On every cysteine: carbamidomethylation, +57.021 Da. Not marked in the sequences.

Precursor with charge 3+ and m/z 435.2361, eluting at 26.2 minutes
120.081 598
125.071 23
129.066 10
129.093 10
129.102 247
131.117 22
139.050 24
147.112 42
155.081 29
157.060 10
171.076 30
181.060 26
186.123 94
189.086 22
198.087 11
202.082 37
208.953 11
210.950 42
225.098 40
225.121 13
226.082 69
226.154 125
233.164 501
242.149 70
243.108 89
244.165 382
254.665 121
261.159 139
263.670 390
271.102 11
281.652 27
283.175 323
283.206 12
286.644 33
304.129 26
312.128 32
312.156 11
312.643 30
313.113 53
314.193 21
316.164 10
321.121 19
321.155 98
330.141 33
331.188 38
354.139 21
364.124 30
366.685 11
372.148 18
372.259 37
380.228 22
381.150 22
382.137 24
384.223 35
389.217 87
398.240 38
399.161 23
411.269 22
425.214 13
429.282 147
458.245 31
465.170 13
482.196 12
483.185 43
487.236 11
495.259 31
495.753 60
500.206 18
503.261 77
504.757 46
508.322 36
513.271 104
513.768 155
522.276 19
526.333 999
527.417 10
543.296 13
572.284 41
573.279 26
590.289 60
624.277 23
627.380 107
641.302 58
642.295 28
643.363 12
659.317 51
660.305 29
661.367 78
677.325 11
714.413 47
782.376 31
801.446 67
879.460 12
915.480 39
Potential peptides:
* FLQNSSTPGKPK: 99%
Modifications: none; Theoretical neutral mass: 1302.6932 Da; Bonds covered: 10 of 11; From protein: Regulator of G-protein signaling 2 (RGS2, P41220); Location: 48-59; Measured neutral mass: 1302.686 Da
What each peak is: y1 147.112, y2 244.165, y3 372.259, y4 429.282, y5 526.333, y5++ 263.670, y6 627.380, y6++ 314.193, y7 714.413, y8 801.446, y9 915.480, y9++ 458.245, y10++ 522.276, b2 261.159, b3 389.217, b4 503.261, b5 590.289, b6 677.325, y1-H2O 129.102, y2-H2O 226.154, y4-H2O 411.269, y10-H2O++ 513.271, y10-NH3++ 513.768, b5-H2O 572.284, b6-H2O 659.317, a2 233.164, int PG 155.081, int ST-H2O 171.076, int GK 186.123, int ST 189.086, int NS 202.082, int LQ 242.149, int QN 243.108, int PGK 283.175, int QNS-H2O 312.128, int QNS 330.141, int PGKP 380.228, int TPGK 384.223, immonium F 120.081

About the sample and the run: Taxonomy: Homo sapiens. Fragmented by HCD.